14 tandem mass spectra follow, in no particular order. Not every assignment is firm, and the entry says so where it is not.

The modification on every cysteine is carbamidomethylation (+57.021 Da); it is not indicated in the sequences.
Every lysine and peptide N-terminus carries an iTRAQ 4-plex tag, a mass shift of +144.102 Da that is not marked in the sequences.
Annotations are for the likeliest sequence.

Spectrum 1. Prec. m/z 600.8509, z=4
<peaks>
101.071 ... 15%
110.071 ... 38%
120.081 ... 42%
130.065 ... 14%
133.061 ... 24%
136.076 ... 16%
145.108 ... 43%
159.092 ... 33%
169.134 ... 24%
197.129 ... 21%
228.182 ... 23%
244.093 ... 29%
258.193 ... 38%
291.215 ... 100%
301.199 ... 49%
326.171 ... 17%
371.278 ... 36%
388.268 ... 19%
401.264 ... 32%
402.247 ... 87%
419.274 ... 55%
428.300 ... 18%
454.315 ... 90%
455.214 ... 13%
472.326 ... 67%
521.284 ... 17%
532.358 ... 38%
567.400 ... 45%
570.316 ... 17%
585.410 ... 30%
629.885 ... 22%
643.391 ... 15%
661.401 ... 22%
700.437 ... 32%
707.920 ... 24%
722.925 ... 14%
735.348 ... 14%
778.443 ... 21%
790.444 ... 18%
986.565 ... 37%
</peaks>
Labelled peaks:
mz,ion
291.215,y1
419.274,y2
532.358,y3
661.401,y4
790.444,y5
986.565,y7
629.885,y8^2+
722.925,y9^2+
258.193,b1
371.278,b2
472.326,b3
585.410,b4
401.264,y2-H2O
402.247,y2-NH3
643.391,y4-H2O
778.443,y10-NH3^2+
454.315,b3-H2O
567.400,b4-H2O
169.134,internal PV-CO
197.129,internal PV
326.171,internal PVE
455.214,internal PVEE
101.071,immonium Q
159.092,immonium W
145.108,intact tag
Top hit: LITINQQWKPVEELQK with an M+1 precursor (0.90)
Molecular formula: C102[13C]9H183N26[15N]3O29 | Observed mass: 2399.374 Da (M+1 peak) | Order taken from the database: N5-Q7, P10-V11

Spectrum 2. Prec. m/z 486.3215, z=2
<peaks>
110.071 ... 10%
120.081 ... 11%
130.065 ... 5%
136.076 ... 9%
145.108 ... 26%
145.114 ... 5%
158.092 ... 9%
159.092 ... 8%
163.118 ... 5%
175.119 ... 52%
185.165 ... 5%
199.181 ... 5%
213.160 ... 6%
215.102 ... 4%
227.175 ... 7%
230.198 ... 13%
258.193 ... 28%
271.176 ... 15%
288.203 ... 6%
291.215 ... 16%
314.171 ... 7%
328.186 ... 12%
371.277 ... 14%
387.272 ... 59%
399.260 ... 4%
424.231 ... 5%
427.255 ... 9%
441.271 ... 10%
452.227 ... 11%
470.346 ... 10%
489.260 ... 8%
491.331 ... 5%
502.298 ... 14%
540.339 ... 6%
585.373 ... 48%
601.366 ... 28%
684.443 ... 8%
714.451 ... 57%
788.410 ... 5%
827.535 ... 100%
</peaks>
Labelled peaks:
mz,ion
175.119,y1
288.203,y2
387.272,y3
502.298,y4
601.366,y5
714.451,y6
258.193,b1
371.277,b2
470.346,b3
585.373,b4
684.443,b5
158.092,y1-NH3
271.176,y2-NH3
230.198,a1
185.165,internal IV-CO
213.160,internal IV
215.102,internal VD
314.171,internal VDV
328.186,internal IVD
427.255,internal IVDV
145.108,intact tag
Top hit: LIVDVIR (0.90)
Molecular formula: C42[13C]3H82N11[15N]O11 | Precursor error: -1.3 ppm | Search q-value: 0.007 | Observed mass: 970.628 Da | Order taken from the database: none

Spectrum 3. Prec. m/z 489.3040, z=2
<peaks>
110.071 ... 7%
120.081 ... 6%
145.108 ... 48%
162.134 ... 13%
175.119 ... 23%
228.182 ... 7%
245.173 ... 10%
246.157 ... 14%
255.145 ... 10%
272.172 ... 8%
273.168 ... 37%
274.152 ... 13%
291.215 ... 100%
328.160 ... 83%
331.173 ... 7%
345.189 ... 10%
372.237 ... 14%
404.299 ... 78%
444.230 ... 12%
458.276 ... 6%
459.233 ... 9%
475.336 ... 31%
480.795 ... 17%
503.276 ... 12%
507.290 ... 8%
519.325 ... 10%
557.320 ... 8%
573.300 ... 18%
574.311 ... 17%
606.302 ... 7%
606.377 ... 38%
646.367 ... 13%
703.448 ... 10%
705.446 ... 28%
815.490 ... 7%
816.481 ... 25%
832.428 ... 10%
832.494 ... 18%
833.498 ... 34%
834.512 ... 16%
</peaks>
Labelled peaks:
mz,ion
291.215,y1
404.299,y2
705.446,y5
273.168,b2
574.311,b5
245.173,a2
480.795,p-NH3^2+
145.108,intact tag
Top hit: AGLGMLK (0.25); another sequence or form (0.75)
Observed mass: 976.593 Da

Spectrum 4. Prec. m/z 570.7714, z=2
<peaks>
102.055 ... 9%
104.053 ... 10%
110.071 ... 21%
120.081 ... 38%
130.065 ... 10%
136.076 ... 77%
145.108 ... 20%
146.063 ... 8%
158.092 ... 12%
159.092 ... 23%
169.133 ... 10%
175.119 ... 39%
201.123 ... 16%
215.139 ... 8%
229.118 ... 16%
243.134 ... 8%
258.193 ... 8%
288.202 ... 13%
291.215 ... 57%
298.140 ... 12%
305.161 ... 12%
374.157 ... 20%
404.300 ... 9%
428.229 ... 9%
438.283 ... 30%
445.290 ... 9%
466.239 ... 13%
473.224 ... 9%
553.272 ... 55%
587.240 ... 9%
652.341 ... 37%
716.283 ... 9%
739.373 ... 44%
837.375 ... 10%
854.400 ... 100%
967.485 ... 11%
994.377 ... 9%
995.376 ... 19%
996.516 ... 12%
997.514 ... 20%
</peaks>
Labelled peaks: none made
Top hit: unassigned
Observed mass: 1139.528 Da

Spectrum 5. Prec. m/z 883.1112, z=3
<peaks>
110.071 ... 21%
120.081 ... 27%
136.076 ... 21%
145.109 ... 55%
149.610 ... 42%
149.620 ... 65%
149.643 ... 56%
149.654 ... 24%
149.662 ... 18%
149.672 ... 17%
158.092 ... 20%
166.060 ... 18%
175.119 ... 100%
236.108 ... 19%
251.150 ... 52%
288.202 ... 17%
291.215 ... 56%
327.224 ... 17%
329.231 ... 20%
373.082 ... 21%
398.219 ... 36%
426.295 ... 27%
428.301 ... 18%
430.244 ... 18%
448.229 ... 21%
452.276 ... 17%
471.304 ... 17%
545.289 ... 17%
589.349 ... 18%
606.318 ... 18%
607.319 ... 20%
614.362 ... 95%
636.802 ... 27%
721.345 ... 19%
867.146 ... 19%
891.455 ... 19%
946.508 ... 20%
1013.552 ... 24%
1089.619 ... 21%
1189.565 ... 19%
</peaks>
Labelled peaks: none made
Top hit: no peptide assigned
Observed mass: 2646.312 Da

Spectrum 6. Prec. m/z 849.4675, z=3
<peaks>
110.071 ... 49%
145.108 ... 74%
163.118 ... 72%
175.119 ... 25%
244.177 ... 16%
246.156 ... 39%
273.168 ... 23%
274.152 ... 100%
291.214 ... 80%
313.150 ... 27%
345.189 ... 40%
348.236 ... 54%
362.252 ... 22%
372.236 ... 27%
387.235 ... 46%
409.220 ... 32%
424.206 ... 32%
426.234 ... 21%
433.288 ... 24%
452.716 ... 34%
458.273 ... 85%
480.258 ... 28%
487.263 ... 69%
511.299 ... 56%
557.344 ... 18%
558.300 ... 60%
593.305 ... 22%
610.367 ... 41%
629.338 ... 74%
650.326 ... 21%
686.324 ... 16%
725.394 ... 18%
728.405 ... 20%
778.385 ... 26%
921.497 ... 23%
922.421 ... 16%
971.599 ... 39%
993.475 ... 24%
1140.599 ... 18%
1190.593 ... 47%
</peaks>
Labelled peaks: none made
Top hit: no reliable match
Observed mass: 2545.381 Da

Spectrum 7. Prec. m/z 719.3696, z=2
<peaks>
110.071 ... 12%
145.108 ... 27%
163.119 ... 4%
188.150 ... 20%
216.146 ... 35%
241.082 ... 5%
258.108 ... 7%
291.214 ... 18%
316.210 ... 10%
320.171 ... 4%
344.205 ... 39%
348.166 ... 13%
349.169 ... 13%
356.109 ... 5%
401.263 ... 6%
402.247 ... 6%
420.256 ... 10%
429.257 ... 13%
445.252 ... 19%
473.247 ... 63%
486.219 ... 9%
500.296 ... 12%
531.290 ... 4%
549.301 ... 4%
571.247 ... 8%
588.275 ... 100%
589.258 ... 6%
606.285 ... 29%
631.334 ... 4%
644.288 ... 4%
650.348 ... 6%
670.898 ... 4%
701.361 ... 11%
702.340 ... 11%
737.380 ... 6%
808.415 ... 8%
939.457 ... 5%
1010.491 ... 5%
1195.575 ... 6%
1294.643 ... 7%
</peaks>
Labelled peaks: none made
Top hit: no confident match
Observed mass: 1436.725 Da

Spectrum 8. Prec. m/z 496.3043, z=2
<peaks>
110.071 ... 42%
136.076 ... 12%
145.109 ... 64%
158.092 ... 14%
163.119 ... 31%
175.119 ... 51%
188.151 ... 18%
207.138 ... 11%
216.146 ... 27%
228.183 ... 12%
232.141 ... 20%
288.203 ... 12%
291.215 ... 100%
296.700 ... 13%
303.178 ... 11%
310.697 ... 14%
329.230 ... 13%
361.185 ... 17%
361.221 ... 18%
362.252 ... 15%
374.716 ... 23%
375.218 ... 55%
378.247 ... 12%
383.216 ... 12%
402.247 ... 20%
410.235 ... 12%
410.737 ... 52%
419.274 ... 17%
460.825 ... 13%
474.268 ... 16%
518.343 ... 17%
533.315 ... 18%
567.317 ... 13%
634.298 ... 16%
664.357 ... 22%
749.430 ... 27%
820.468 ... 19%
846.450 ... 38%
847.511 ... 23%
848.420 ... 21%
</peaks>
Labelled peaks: none made
Top hit: no reliable match
Observed mass: 990.594 Da

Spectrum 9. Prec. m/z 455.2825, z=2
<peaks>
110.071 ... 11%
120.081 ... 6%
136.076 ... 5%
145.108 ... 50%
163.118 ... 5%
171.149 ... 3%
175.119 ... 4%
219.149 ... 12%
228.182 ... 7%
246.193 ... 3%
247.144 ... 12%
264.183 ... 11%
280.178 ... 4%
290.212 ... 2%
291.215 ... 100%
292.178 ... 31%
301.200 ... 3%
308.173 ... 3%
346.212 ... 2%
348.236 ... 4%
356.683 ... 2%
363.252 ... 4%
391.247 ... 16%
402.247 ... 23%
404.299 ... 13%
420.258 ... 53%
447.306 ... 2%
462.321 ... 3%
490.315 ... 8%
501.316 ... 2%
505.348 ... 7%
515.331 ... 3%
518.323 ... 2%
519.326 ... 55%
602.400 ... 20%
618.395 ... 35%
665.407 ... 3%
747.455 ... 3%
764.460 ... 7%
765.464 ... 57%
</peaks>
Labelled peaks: none made
Top hit: unknown
Observed mass: 908.550 Da

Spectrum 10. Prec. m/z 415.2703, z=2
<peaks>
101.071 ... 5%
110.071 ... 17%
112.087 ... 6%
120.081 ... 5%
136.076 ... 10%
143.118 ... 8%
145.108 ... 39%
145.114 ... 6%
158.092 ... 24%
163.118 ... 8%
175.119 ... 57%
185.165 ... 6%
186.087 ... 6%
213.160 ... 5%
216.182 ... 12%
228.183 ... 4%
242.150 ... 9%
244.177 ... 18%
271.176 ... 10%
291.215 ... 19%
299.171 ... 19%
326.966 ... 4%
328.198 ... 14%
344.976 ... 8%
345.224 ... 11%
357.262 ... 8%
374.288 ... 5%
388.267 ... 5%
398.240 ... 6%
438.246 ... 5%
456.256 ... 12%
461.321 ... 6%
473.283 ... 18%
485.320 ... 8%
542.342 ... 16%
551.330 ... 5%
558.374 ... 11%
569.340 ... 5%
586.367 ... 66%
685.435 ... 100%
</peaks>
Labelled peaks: none made
Top hit: no confident match
Observed mass: 828.526 Da

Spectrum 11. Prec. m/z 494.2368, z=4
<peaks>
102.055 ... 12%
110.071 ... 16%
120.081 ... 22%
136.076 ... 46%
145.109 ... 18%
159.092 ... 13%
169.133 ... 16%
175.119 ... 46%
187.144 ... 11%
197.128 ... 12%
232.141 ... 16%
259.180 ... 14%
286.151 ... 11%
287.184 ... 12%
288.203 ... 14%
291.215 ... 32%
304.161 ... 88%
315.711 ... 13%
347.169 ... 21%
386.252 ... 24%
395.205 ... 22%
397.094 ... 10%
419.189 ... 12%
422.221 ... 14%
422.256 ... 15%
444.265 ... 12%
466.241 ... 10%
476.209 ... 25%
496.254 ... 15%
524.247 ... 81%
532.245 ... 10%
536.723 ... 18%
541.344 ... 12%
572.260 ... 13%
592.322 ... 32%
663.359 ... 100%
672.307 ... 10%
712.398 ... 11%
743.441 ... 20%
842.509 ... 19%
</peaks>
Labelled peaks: none made
Top hit: no peptide assigned
Observed mass: 1972.918 Da

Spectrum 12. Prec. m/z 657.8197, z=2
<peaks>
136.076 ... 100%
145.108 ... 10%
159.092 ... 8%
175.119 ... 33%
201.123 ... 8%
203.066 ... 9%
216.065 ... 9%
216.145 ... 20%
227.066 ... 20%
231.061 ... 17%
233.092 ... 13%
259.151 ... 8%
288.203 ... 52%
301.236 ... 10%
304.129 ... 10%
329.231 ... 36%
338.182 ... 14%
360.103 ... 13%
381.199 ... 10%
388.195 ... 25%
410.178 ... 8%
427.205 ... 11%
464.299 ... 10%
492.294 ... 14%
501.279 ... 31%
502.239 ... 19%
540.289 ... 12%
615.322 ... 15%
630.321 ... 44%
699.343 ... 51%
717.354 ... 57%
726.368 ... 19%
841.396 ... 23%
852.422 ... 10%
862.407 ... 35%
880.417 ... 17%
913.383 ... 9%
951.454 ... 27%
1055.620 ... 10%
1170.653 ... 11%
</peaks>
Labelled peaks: none made
Top hit: unassigned
Observed mass: 1313.625 Da

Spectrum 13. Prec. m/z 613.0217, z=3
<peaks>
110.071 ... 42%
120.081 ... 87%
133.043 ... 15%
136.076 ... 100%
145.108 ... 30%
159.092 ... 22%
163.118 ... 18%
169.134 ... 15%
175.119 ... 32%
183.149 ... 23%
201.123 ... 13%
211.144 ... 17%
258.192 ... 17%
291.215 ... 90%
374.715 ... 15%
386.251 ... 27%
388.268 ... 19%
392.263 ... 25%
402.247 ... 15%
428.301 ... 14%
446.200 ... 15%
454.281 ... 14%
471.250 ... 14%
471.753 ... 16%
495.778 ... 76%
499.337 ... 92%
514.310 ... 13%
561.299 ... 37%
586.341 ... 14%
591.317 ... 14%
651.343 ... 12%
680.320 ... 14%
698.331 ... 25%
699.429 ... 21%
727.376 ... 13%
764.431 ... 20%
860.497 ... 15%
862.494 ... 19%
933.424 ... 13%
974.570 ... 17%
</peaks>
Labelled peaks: none made
Top hit: unknown
Observed mass: 1836.043 Da

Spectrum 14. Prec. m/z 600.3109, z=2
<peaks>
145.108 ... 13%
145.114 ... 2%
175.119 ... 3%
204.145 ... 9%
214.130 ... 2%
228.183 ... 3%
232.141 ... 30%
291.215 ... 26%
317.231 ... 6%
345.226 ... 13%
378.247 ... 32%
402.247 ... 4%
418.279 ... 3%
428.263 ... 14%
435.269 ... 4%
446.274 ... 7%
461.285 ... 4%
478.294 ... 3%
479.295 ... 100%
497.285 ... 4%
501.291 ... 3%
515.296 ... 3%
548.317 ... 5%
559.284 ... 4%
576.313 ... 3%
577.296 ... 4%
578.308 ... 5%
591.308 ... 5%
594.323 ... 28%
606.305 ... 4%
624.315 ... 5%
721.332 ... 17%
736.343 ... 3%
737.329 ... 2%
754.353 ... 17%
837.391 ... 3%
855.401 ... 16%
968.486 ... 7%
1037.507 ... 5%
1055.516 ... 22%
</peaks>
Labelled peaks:
mz,ion
291.215,y1
378.247,y2
479.295,y3
594.323,y4
606.305,b4
721.332,b5
461.285,y3-H2O
576.313,y4-H2O
577.296,y4-NH3
578.308,a4
591.308,p-H2O^2+
145.108,intact tag
Top hit: M(ox)VQSDTSK (0.50); another sequence or form (0.50)
Observed mass: 1198.607 Da

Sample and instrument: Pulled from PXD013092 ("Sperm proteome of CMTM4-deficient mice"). The analysed material came from Mus musculus. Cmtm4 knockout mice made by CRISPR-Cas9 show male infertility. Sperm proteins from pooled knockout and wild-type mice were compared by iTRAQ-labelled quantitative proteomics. Sample conditions: material: sperm; itraq mix: Cmtm4 knockout and wild type. The protein sample was treated with trypsin for digestion. The mass spectrometer used for acquisition was Q Exactive.